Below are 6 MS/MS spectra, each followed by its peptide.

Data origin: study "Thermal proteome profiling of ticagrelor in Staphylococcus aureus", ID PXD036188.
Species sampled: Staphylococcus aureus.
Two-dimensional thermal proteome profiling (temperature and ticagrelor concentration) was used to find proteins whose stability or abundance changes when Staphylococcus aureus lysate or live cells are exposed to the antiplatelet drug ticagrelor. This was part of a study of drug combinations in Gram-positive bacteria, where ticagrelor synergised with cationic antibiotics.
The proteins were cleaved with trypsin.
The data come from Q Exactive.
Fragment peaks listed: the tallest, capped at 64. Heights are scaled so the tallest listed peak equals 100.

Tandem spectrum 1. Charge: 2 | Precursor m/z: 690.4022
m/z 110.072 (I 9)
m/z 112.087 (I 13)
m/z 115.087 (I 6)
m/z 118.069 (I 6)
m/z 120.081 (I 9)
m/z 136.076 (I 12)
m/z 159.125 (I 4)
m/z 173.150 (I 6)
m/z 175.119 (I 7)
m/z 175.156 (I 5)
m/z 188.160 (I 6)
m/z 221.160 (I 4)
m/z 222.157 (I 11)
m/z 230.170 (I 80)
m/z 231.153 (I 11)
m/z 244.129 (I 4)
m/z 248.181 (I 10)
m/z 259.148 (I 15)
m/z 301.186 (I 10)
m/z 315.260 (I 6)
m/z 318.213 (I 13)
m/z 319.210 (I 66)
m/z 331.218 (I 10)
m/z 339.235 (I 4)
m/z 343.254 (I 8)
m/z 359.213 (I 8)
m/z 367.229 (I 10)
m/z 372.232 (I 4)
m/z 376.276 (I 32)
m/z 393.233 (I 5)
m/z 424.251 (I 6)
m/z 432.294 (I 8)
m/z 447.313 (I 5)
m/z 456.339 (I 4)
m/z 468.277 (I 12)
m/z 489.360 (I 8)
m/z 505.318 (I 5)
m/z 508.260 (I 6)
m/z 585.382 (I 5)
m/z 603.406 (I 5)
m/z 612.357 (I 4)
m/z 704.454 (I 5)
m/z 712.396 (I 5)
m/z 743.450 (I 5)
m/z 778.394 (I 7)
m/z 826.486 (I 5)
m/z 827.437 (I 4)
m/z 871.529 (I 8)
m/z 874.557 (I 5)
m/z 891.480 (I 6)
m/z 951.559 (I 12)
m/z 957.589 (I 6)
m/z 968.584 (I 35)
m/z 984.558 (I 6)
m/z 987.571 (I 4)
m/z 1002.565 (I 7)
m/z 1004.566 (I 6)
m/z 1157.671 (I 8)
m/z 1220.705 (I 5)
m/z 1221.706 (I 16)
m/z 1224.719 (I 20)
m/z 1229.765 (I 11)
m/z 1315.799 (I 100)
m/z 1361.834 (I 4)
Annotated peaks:
376.276 y1
489.360 y2
603.406 y3
704.454 y4
874.557 y6
359.213 b1
957.589 y7-CH4SO
1004.566 y7-NH3
612.357 b4-CH4SO
331.218 a1
230.170 intact tag
Ranked matches:
* [TMT6plex]-EM[Oxidation]GLTNLK[TMT6plex]: high

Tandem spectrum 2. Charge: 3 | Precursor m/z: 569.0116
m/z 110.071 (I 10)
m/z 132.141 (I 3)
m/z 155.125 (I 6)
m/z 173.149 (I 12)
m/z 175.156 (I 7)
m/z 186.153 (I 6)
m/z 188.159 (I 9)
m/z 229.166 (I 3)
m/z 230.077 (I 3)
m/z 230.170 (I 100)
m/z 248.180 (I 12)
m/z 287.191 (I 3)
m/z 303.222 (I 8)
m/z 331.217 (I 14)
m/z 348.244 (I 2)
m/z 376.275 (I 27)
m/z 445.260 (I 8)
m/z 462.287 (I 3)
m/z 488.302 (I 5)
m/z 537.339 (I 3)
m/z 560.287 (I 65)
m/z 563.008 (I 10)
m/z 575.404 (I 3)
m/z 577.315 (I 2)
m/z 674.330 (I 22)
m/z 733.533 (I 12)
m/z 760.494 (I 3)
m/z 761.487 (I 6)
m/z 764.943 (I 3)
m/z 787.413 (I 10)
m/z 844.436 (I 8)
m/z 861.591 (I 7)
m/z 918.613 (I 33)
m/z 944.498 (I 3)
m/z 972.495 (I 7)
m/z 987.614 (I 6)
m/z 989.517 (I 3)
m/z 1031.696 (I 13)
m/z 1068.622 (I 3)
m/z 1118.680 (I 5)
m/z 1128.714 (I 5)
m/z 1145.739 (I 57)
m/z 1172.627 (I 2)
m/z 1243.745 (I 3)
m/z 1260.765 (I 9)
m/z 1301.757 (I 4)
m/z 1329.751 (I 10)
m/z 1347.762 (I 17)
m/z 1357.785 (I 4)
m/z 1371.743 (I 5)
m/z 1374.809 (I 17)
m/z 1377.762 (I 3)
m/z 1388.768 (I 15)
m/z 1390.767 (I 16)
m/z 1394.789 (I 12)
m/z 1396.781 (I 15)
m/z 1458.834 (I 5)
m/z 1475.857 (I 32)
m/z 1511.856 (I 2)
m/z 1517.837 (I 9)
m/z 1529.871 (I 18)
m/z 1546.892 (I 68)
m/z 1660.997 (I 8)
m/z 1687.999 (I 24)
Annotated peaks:
376.275 y1
733.533 y2
861.591 y3
918.613 y4
1031.696 y5
1145.739 y6
1260.765 y7
1374.809 y8
331.217 b1
445.260 b2
560.287 b3
674.330 b4
787.413 b5
844.436 b6
972.495 b7
1329.751 b8
1128.714 y6-NH3
1243.745 y7-NH3
1357.785 y8-NH3
303.222 a1
944.498 a7
1301.757 a8
563.008 precursor-H2O^3
230.077 int(ND)
230.170 intact tag
Ranked matches:
* [TMT6plex]-TNDNLGQK[TMT6plex]K[TMT6plex]: very high

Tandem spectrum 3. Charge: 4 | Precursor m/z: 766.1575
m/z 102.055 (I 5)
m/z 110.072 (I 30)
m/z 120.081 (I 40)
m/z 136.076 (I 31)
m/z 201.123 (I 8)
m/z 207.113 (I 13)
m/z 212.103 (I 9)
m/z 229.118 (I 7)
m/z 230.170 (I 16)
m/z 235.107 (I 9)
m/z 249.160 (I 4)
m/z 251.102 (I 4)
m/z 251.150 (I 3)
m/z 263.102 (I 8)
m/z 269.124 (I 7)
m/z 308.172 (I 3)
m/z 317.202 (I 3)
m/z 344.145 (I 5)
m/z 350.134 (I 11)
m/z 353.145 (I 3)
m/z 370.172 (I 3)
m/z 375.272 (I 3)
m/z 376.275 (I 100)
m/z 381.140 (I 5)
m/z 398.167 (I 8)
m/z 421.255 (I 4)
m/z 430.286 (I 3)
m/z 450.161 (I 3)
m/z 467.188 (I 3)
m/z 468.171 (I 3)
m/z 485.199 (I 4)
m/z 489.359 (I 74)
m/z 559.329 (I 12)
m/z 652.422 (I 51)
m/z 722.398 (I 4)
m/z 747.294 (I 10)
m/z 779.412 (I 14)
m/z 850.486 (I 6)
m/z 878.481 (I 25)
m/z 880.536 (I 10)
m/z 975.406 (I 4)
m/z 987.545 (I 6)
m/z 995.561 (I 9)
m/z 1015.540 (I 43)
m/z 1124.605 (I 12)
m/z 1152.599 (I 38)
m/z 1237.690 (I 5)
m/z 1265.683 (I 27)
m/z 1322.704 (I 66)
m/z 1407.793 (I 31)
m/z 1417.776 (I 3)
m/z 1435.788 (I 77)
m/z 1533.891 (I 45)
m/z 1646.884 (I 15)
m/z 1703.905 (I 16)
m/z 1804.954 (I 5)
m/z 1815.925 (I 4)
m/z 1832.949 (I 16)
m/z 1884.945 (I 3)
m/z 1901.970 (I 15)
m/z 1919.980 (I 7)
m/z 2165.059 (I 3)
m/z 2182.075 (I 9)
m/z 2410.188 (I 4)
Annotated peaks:
376.275 y1
489.359 y2
652.422 y3
880.536 y5
995.561 y6
317.202 b1
430.286 b2
559.329 b3
722.398 b4
779.412 b5
878.481 b6
1015.540 b7
1152.599 b8
1265.683 b9
1322.704 b10
1435.788 b11
1646.884 b13
1703.905 b14
1832.949 b15
1919.980 b16
2182.075 b18
2410.188 b20
1417.776 b11-H2O
1815.925 b15-NH3
1901.970 b16-H2O
2165.059 b18-NH3
850.486 a6
987.545 a7
1124.605 a8
1237.690 a9
1407.793 a11
1804.954 a15
201.123 int(DL-CO)
207.113 int(SF-CO)
212.103 int(PN)
229.118 int(DL)
235.107 int(SF)
251.150 int(HL)
263.102 int(FD)
269.124 int(PNG)
308.172 int(HLG)
344.145 int(DLD)
350.134 int(EYG)
398.167 int(PNGE)
421.255 int(HLGL)
485.199 int(PNGES)
102.055 E immonium
110.072 H immonium
120.081 F immonium
136.076 Y immonium
230.170 intact tag
Ranked matches:
* [TMT6plex]-SLEYGVHHLGLPNGESFDLDYIK[TMT6plex]: very high

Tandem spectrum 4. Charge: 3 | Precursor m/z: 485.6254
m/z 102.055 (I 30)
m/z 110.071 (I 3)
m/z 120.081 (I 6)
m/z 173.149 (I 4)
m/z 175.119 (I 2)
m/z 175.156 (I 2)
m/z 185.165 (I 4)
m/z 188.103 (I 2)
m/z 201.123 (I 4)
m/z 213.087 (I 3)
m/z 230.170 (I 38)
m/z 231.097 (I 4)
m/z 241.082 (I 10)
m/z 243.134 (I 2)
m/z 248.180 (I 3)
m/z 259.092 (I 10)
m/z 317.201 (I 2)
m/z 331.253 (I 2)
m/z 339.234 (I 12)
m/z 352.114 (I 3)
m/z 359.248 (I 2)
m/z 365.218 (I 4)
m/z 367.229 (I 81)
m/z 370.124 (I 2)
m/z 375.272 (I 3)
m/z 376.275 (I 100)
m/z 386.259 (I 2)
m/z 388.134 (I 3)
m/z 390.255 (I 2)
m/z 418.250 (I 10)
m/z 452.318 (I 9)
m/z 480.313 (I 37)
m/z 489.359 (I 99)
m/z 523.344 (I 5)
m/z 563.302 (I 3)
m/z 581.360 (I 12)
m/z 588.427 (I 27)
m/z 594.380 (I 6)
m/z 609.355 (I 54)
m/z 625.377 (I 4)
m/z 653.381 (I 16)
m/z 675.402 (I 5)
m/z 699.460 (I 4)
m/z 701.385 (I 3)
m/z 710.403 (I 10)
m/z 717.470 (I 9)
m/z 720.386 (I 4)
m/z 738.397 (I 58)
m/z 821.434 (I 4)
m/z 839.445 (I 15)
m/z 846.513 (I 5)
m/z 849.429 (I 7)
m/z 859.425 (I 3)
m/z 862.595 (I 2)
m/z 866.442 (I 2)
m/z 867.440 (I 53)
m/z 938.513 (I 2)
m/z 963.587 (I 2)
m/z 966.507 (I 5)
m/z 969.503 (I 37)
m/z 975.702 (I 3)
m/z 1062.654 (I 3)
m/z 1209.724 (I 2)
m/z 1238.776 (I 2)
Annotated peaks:
376.275 y1
489.359 y2
588.427 y3
717.470 y4
846.513 y5
367.229 b1
480.313 b2
609.355 b3
738.397 b4
867.440 b5
966.507 b6
359.248 y1-NH3
699.460 y4-H2O
720.386 b4-H2O
849.429 b5-H2O
339.234 a1
452.318 a2
581.360 a3
710.403 a4
839.445 a5
938.513 a6
231.097 int(EE-CO)
241.082 int(EE-H2O)
243.134 int(IE)
259.092 int(EE)
370.124 int(EEE-H2O)
388.134 int(EEE)
102.055 E immonium
110.071 H immonium
230.170 intact tag
Ranked matches:
* [TMT6plex]-HIEEEVIK[TMT6plex]: very high

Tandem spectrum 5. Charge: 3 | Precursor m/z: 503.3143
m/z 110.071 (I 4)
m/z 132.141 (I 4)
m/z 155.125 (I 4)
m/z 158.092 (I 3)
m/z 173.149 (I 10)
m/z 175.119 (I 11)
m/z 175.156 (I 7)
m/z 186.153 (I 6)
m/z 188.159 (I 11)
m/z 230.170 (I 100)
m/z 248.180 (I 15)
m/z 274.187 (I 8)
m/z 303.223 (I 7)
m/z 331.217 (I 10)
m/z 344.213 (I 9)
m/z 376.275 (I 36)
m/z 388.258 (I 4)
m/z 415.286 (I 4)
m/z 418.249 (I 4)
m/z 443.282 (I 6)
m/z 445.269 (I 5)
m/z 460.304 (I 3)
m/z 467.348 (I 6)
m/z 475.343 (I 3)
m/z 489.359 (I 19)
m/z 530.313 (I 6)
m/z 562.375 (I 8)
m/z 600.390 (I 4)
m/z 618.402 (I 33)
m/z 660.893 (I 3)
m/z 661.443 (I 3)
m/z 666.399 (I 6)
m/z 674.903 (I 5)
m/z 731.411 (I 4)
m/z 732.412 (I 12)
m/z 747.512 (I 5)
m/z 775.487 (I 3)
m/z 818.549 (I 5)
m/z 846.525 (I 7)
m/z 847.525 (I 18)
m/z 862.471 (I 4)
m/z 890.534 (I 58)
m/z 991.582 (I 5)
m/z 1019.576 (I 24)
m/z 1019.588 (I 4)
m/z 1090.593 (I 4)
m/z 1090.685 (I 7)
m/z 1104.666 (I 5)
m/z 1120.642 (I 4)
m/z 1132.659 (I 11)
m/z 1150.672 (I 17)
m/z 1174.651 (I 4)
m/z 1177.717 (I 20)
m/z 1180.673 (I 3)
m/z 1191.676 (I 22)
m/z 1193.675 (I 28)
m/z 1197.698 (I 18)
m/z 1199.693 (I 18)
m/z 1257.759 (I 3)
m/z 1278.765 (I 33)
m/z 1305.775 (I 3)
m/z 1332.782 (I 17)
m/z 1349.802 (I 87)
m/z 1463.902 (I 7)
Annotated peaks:
376.275 y1
489.359 y2
618.402 y3
1090.685 y5
1177.717 y6
331.217 b1
418.249 b2
388.258 b3^2
890.534 b4
1019.576 b5
1132.659 b6
600.390 y3-H2O
303.223 a1
747.512 a3
991.582 a5
1104.666 a6
230.170 intact tag
Ranked matches:
* [TMT6plex]-TSK[TMT6plex]DELK[TMT6plex]: very high

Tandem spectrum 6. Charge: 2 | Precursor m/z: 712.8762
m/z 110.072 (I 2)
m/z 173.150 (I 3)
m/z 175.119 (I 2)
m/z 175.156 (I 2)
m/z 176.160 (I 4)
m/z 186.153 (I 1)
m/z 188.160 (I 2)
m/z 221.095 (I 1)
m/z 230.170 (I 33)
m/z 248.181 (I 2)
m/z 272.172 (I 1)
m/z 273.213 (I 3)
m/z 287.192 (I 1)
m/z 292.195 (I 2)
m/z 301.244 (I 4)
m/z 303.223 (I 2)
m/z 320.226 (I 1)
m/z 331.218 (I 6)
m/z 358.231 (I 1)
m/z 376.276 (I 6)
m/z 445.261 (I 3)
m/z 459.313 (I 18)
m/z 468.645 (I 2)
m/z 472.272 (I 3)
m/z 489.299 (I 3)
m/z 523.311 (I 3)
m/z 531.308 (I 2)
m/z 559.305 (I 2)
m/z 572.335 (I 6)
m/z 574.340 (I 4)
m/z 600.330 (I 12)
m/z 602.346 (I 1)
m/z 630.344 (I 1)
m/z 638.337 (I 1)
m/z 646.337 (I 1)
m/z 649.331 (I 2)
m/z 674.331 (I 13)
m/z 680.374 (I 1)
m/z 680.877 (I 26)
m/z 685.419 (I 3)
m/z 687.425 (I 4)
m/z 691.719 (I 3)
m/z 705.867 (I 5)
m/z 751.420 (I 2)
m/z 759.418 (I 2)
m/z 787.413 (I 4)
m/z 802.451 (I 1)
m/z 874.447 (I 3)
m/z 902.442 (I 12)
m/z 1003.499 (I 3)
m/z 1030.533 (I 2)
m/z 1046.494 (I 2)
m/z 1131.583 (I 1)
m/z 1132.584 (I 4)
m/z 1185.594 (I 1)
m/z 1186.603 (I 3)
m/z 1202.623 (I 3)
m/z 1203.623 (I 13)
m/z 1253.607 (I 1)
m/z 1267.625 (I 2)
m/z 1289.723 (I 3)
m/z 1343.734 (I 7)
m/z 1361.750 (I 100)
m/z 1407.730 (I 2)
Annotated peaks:
376.276 y1
523.311 y2
638.337 y3
751.420 y4
331.218 b1
445.261 b2
559.305 b3
674.331 b4
787.413 b5
902.442 b6
459.313 y2-CH4SO
574.340 y3-CH4SO
687.425 y4-CH4SO
802.451 y5-CH4SO
1030.533 y7-CH4SO
303.223 a1
531.308 a3
646.337 a4
759.418 a5
874.447 a6
680.877 precursor-CH4SO^2
230.170 intact tag
Ranked matches:
* [TMT6plex]-TNNDIDM[Oxidation]K[TMT6plex]: very high